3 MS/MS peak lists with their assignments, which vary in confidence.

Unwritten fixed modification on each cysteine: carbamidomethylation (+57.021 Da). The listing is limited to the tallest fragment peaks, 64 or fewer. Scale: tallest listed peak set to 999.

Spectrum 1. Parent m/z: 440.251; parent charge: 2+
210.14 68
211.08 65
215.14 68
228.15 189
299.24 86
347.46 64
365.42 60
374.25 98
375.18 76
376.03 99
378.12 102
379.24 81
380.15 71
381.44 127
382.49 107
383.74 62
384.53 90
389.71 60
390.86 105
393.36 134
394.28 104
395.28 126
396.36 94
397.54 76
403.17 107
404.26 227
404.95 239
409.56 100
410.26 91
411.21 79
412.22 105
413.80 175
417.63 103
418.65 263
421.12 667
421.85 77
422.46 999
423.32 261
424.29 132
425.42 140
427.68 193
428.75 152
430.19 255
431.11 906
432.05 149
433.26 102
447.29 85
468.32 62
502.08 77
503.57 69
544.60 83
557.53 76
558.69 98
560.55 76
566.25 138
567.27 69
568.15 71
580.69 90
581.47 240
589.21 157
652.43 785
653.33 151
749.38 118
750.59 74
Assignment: unidentified

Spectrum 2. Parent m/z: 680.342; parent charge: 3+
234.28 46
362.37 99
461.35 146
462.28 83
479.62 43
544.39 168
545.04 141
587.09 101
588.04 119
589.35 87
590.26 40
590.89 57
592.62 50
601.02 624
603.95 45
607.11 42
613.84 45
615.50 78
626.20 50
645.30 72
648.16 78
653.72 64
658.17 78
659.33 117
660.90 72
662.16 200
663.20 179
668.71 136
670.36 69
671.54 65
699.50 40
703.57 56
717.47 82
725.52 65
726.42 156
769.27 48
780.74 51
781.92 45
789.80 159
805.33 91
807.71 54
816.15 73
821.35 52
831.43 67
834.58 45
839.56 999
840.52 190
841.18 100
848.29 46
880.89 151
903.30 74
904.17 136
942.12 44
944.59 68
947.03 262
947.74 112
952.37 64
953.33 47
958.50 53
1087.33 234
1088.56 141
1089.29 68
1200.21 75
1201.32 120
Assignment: unidentified

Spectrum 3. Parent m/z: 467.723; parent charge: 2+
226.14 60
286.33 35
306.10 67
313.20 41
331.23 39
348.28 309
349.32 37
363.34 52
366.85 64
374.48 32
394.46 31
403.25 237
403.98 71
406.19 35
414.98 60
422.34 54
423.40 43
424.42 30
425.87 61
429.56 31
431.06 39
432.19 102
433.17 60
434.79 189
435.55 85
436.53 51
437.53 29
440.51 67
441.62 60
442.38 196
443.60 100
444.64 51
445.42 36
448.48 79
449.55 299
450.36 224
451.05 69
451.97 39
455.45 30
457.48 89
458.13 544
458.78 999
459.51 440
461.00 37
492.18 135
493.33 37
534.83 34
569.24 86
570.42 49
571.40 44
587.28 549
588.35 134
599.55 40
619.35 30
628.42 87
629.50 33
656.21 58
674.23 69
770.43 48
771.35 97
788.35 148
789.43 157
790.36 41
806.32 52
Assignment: ERWDSNK - 65%
Assigned peaks:
226.14 60 unknown
286.33 35 unknown
306.10 67 unknown
313.20 41 unknown
331.23 39 y3-NH3
348.28 309 y3
349.32 37 unknown
363.34 52 unknown
366.85 64 unknown
374.48 32 unknown
394.46 31 unknown
403.25 237 y6++
403.98 71 unknown
406.19 35 unknown
414.98 60 unknown
422.34 54 unknown
423.40 43 unknown
424.42 30 unknown
425.87 61 unknown
429.56 31 unknown
431.06 39 unknown
432.19 102 unknown
433.17 60 unknown
434.79 189 unknown
435.55 85 unknown
436.53 51 unknown
437.53 29 unknown
440.51 67 unknown
441.62 60 unknown
442.38 196 unknown
443.60 100 unknown
444.64 51 unknown
445.42 36 unknown
448.48 79 unknown
449.55 299 unknown
450.36 224 unknown
451.05 69 unknown
451.97 39 unknown
455.45 30 unknown
457.48 89 unknown
458.13 544 unknown
458.78 999 p-H2O++
459.51 440 unknown
461.00 37 unknown
492.18 135 unknown
493.33 37 unknown
534.83 34 unknown
569.24 86 b4-H2O
570.42 49 unknown
571.40 44 unknown
587.28 549 b4
588.35 134 b4 isotope
599.55 40 unknown
619.35 30 unknown
628.42 87 unknown
629.50 33 unknown
656.21 58 b5-H2O
674.23 69 b5
770.43 48 b6-H2O
771.35 97 b6-NH3
788.35 148 b6
789.43 157 unknown
790.36 41 unknown
806.32 52 unknown

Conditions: Species sampled: Mus musculus. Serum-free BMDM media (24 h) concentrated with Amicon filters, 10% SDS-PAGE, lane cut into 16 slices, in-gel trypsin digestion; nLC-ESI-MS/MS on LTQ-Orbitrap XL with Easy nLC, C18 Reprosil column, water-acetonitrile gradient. Digestion: trypsin. Fragment masses are of low resolution, good to about 0.5 m/z.